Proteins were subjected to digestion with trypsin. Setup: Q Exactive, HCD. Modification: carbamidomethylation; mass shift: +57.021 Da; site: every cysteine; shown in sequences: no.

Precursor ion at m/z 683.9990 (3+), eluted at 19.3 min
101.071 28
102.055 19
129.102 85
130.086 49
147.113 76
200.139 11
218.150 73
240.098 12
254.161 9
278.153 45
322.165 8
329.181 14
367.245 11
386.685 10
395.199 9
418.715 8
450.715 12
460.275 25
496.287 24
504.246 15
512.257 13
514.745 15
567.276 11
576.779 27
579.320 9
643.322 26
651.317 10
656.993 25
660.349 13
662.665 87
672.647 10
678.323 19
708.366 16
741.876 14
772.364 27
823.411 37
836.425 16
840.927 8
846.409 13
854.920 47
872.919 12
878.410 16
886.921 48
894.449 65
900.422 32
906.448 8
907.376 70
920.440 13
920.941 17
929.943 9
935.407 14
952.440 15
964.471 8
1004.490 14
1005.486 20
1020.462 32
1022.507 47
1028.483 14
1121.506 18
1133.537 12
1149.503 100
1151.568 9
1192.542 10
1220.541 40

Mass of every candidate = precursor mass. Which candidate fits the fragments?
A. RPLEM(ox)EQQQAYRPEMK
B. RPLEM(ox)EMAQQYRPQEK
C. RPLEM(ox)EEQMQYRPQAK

Candidate A. Matching b and y ions: 20 for A, 10 for B and 10 for C.

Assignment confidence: 0.99
Assignments:
101.071 → Q immonium
102.055 → E immonium
129.102 → y(1)-H2O
130.086 → y(1)-NH3
147.113 → y(1)
254.161 → b(2)
278.153 → y(2)
322.165 → b(5)++
367.245 → b(3)
386.685 → b(6)++
450.715 → b(7)++
496.287 → b(4)
504.246 → y(4)
514.745 → b(8)++
567.276 → y(9)-NH3++
579.320 → b(5)-CH4SO
643.322 → b(5)
660.349 → y(5)
662.665 → p-CH4SO+++
678.323 → p-NH3+++
708.366 → b(6)-CH4SO
772.364 → b(6)
823.411 → y(6)
836.425 → b(7)-CH4SO
878.410 → b(14)-NH3++
886.921 → b(14)++
894.449 → y(7)
900.422 → b(7)
952.440 → b(15)++
1004.490 → y(8)-H2O
1005.486 → y(8)-NH3
1022.507 → y(8)
1028.483 → b(8)
1133.537 → y(9)-NH3
Likely also present: VDEERYDIEAK, 2+, precursor 683.83. Ions: y(2) 218.150, y(4) 460.275, b(7) 907.376, b(8) 1020.462, b(9) 1149.503, b(10) 1220.541